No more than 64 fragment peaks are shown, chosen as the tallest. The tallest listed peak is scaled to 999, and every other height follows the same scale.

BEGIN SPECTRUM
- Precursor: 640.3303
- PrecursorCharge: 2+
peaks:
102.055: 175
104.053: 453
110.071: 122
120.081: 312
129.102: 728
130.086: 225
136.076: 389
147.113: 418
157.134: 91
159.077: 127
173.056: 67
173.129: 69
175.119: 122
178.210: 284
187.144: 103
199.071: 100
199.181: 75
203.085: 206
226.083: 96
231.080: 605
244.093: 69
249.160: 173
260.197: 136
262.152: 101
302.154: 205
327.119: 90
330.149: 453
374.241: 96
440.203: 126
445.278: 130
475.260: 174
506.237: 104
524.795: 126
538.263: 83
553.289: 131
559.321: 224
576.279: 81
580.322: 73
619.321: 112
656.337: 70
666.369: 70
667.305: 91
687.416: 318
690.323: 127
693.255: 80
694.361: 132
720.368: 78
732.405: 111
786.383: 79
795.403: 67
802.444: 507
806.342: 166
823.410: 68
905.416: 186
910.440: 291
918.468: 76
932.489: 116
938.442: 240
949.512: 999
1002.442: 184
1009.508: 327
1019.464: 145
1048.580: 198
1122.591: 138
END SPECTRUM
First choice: RSFSNIENAIK as its M+1 isotope [55%]; RSFSN(deam)IENAIK [35%]
Deamidation and a 13C precursor both add about 1 Da.
Ions assigned, assuming the first: y1 at 147.113, y2 at 260.197, y4 at 445.278, y6 at 687.416, y10 at 1122.591, b9 at 1019.464, y1-18 at 129.102, y1-17 at 130.086, y10-17^2+ at 553.289, b9-17 at 1002.442, immonium E at 102.055, immonium F at 120.081

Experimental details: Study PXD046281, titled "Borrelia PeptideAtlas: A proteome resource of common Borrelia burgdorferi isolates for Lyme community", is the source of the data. Sample source (organism): Borreliella burgdorferi. Conditions of this sample: run type: fraction series; strain: B31-5A4; extract: total proteome, high pH reversed-phase fractionation; fraction: fraction 7.